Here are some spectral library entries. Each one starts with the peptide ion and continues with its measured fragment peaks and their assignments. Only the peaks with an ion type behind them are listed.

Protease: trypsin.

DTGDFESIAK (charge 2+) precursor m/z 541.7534
102.056 138 immonium E
120.081 452 immonium F
147.110 371 y1
189.087 855 a2
201.122 104 y2-17
418.267 220 y4
518.186 66 b5-18
536.194 100 b5
547.311 183 y5
694.376 398 y6
809.402 271 y7
848.420 82 y8-18
866.426 999 y8
Probability correct: 0.99

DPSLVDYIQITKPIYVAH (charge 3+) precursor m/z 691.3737
101.070 74 immonium Q
110.071 347 immonium H
136.075 335 immonium Y
156.077 999 y1
173.127 227 int(SL-28)
195.076 130 b2-18
201.125 158 int(SL)
227.114 414 y2
230.149 97 int(TK)
282.111 827 b3-18
300.122 561 b3
328.187 75 int(LVD)
378.166 238 int(VDY)
385.209 73 a4
392.181 121 int(DYI)
395.192 276 b4-18
405.214 72 int(YIQ)
413.203 142 b4
473.279 109 int(PIYV)
489.247 126 y4
491.250 119 int(LVDY)
512.271 129 b5
520.242 117 int(DYIQ)
544.310 158 int(PIYVA)
699.382 614 y6
790.358 109 b7
827.478 221 y7
903.454 73 b8
928.525 550 y8
1041.609 371 y9
1151.659 117 y10-18
1152.644 244 y10-17
1169.669 502 y10
1282.752 288 y11
1445.811 173 y12
1560.844 415 y13
1659.914 390 y14
Probability correct: 0.99

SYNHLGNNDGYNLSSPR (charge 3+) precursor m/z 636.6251
110.071 241 immonium H
136.076 999 immonium Y
223.108 298 a2
255.144 172 y2-17
272.171 128 y2
359.204 158 y3
446.237 777 y4
474.209 79 a4
502.202 112 b4
559.321 404 y5
615.292 157 b5
656.340 267 y6-17
673.365 673 y6
786.352 102 b7
819.397 71 y7-17
836.428 114 y7
876.426 74 y8-17
893.447 221 y8
1015.429 108 b9
1055.427 143 b10-17
1072.443 348 b10
Probability correct: 0.99